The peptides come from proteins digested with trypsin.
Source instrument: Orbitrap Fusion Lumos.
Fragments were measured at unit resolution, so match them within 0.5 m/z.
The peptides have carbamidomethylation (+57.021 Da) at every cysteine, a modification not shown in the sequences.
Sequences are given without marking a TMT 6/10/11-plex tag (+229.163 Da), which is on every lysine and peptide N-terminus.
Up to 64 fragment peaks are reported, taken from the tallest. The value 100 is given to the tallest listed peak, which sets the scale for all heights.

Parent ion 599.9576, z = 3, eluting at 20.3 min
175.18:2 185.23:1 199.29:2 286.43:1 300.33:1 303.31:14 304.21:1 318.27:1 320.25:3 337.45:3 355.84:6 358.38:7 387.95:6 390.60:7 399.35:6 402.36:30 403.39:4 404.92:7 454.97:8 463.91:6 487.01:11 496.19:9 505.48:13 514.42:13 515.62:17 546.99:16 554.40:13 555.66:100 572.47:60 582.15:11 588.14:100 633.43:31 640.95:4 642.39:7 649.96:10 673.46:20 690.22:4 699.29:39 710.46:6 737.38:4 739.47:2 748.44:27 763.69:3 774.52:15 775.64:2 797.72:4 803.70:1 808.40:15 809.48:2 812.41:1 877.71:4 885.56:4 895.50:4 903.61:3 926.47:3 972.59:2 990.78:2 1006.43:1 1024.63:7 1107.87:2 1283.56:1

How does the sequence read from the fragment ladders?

Precursor neutral mass is 1796.851 Da (m/z 599.9576, charge state 3+).

Take water plus a proton (19.018) as the start and read the y series from the C-terminus:
y1 175.18: +156.16 = R
y2 303.31: +128.13 = Q
y3 402.36: +99.05 = V
y4 515.62: +113.26 = L/I
y5 572.47: +56.85 = G
y6 673.46: +100.99 = T
y7 774.52: +101.06 = T
y8 903.61: +129.09 = E
From the last y ion to the whole peptide (MH+): 894.25 = a stretch of undetermined residues

From a start of one proton (1.007), the b ions read from the N-terminal end:
b1 358.38: +357.37 = Q with the terminal +229.16
b 737.38: +379.00 = a stretch of undetermined residues
b 808.40: +71.02 = A
b 895.50: +87.10 = S
b 1024.63: +129.13 = E
b 1283.56: +258.93 = a gap that fits C(+57.02) + V, or M + Q (order open)

Result: Q[379.00 Da]ASETTGLVQR, incomplete where a mass is shown. Mass does not tell L from I, so L stands for either.

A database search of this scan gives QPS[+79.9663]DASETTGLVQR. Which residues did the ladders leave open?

Gap 379.00 -> PS[+79.9663]D (379.078)
Whole peptide: calculated 1796.851 Da, measured 1796.851.

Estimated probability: 99%
Ion assignments: 175.18 y1+, 303.31 y2+, 320.25 b4-H3PO4++, 337.45 y6++, 355.84 b5-H3PO4++, 358.38 b1+, 387.95 y7++, 399.35 b6-H3PO4++, 402.36 y3+, 403.39 y3+ M+1, 463.91 b7-H3PO4++, 487.01 y9-H2O++, 496.19 y9++, 514.42 b8-H3PO4++, 515.62 y4+, 554.40 y5-H2O+ or b8-H2O++, 572.47 y5+, 633.43 b10-H2O++, 642.39 b10++, 649.96 b11-H3PO4++, 673.46 y6+, 699.29 b11++ or b12-H3PO4++, 710.46 b5-H3PO4+, 737.38 b4+, 739.47 b12-H2O++, 748.44 b12++, 763.69 b13-H3PO4++, 774.52 y7+, 775.64 y7+ M+1, 808.40 b5+, 809.48 b5+ M+1, 885.56 y8-H2O+, 895.50 b6+, 903.61 y8+, 926.47 b7-H3PO4+, 1024.63 b7+, 1283.56 b10+